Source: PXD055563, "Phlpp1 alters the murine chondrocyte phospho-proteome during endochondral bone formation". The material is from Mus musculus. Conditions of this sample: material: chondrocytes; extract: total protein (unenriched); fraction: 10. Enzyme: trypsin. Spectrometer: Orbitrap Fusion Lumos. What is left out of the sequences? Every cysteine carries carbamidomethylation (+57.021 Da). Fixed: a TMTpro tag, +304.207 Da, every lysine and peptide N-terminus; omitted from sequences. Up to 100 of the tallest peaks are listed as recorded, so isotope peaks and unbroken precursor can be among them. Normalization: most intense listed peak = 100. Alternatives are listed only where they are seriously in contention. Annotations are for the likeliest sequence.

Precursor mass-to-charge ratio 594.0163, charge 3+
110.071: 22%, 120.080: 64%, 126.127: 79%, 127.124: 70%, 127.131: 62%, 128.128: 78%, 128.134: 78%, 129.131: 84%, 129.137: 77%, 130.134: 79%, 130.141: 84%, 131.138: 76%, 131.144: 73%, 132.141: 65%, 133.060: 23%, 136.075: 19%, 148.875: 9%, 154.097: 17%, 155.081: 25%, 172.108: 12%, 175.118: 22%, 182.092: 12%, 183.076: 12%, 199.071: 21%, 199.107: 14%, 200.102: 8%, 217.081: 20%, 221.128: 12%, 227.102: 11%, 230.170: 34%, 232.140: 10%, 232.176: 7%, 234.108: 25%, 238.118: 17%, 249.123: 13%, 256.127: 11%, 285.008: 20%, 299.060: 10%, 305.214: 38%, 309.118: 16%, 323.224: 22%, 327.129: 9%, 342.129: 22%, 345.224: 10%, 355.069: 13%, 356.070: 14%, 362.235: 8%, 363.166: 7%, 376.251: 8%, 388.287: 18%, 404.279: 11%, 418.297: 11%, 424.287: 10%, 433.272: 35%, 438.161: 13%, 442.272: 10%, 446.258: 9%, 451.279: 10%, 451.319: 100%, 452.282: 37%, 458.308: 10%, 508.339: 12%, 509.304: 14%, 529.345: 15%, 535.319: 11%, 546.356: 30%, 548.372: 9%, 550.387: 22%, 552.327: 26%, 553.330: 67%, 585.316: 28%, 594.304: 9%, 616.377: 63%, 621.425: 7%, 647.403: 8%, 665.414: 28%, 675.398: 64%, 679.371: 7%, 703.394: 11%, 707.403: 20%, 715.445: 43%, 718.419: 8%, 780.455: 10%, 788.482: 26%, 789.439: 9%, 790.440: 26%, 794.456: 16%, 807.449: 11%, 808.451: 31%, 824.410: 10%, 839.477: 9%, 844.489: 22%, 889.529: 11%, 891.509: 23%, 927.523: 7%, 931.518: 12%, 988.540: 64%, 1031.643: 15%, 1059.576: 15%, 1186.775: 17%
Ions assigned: 451.319 is y1 +K | 550.387 is y2 +V | 665.414 is y3 +D | 794.456 is y4 +E | 891.509 is y5 +P | 446.258 is y5^2+ | 553.330 is y7^2+ +LT | 433.272 is b1 +Q | 546.356 is b2 +I | 675.398 is b3 +E | 788.482 is b4 +L | 889.529 is b5 +T | 647.403 is a3 | 342.129 is internal PED | 305.214 is intact tag | 126.127 is tag reporter | 127.124 is tag reporter | 127.131 is tag reporter | 128.128 is tag reporter | 128.134 is tag reporter | 129.131 is tag reporter | 129.137 is tag reporter | 130.134 is tag reporter | 130.141 is tag reporter | 131.138 is tag reporter | 131.144 is tag reporter | 132.141 is tag reporter
Putative peptide: QIELTPEDVK
Estimated probability: 99%
Formula: C67[13C]14H136N14[15N]4O25 | Measured neutral mass: 1779.027 Da